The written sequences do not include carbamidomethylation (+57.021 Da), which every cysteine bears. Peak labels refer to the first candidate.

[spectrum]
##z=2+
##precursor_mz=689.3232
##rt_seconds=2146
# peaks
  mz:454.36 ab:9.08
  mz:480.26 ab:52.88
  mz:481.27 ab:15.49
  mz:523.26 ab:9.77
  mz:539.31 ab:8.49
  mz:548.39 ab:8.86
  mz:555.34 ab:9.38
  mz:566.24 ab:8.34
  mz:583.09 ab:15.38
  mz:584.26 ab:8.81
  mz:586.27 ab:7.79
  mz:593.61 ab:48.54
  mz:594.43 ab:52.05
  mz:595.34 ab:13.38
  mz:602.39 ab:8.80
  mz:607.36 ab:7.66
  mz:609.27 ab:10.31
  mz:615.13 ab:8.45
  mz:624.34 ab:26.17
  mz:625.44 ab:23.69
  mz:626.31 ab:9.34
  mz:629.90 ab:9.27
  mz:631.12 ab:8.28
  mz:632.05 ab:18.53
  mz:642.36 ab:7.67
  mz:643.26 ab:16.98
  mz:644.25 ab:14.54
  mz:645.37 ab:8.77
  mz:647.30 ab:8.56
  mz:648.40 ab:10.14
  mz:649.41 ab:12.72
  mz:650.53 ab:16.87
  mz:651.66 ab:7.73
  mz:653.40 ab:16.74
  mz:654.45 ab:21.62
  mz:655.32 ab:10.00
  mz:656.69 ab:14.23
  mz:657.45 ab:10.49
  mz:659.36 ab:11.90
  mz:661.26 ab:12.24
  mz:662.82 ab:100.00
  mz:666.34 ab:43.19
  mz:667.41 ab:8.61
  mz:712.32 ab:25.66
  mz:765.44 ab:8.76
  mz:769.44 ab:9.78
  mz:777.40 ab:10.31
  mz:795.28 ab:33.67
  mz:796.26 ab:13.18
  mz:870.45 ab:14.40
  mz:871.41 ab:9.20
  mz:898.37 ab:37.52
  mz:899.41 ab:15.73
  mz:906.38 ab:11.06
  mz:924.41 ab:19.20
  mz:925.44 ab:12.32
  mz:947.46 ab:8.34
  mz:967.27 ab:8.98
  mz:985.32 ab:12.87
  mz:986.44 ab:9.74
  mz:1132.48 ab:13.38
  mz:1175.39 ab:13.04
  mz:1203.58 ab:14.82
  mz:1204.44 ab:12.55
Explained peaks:
480.26 → y4
609.27 → y5
666.34 → y6
795.28 → y7
924.41 → y8
712.32 → b6
769.44 → b7
898.37 → b8
985.32 → b9
1132.48 → b10
1203.58 → b11
906.38 → y8-H2O
566.24 → b5-NH3
555.34 → a5
481.27 → y4 iso1
667.41 → y6 iso1
796.26 → y7 iso1
899.41 → b8 iso1
925.44 → y8 iso1
986.44 → b9 iso1
1204.44 → b11 iso1
Rank 1: (pyro)-QVSREEGESFAR - 99%
Modified residues: cyclisation to pyroglutamate on the N-terminus | Molecular formula: C57H88N18O22 | Precursor mass error: -0.2 ppm | Share of listed intensity explained: 37% | Backbone bonds with an ion: 8 of 11 | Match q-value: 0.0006 | Protein match: Ras-related protein rab-2a (TCDM_14336, V5BBM5) | Protein positions: 129-140 | Protein's organism: Trypanosoma cruzi | Measured neutral mass: 1376.632 Da

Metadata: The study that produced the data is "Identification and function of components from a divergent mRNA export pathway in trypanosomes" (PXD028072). The sample was prepared from Trypanosoma cruzi Dm28c. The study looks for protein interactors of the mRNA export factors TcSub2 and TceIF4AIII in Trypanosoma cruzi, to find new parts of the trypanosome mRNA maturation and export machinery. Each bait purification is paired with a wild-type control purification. Affinity-purified proteins were run into 4–12% NuPAGE gel, silver-stained, excised and digested in-gel with trypsin; peptides were analysed by nano LC-MS/MS on C18 with an Orbitrap (data-dependent CID). Sample conditions: strain: Dm28c; treatment: pull-down bait TcSub2. Enzyme: trypsin. Spectrometer: LTQ Orbitrap XL ETD. MS2 resolution: low (0.5 m/z tolerance).